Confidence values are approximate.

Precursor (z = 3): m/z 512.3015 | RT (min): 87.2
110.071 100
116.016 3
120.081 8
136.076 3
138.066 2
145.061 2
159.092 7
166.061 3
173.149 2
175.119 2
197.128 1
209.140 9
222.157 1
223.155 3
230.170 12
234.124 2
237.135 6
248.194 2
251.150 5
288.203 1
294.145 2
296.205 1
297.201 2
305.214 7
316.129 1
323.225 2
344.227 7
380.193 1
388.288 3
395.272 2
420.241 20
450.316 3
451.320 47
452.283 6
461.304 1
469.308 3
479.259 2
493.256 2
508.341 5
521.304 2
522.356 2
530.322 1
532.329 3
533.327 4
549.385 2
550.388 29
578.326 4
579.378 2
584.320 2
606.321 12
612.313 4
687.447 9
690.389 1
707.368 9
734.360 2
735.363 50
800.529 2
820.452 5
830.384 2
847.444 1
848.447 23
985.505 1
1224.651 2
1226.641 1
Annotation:
m/z 451.320: y1
m/z 550.388: y2
m/z 687.447: y3
m/z 344.227: y3^2
m/z 800.529: y4
m/z 420.241: b1
m/z 606.321: b2
m/z 735.363: b3
m/z 848.447: b4
m/z 985.505: b5
m/z 493.256: b5^2
m/z 578.326: a2
m/z 707.368: a3
m/z 820.452: a4
m/z 209.140: internal HV-CO
m/z 223.155: internal LH-CO
m/z 237.135: internal HV
m/z 251.150: internal LH
m/z 316.129: internal WE
m/z 380.193: internal ELH
m/z 479.259: internal ELHV
m/z 110.071: Imm-H
m/z 159.092: Imm-W
m/z 305.214: tag ion
Plausible peptides:
1. (+304.21)-DWELHVK(+304.21), probability 99%
Modified residues: a TMTpro tag on the N-terminus and a TMTpro tag on K7
Chemical formula: C59[13C]14H113N13[15N]4O18
Precursor mass error: +1.7 ppm
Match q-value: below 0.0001
Source protein: RNA-binding protein 20 (RBM20, Q5T481)
Residues: 426-432
Species: Homo sapiens
Precursor neutral mass: 1533.883 Da
Residues the ladder does not order: none

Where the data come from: The sample originates from Homo sapiens. The enzyme used for digestion was trypsin. Measured on Orbitrap Exploris 480 (HCD).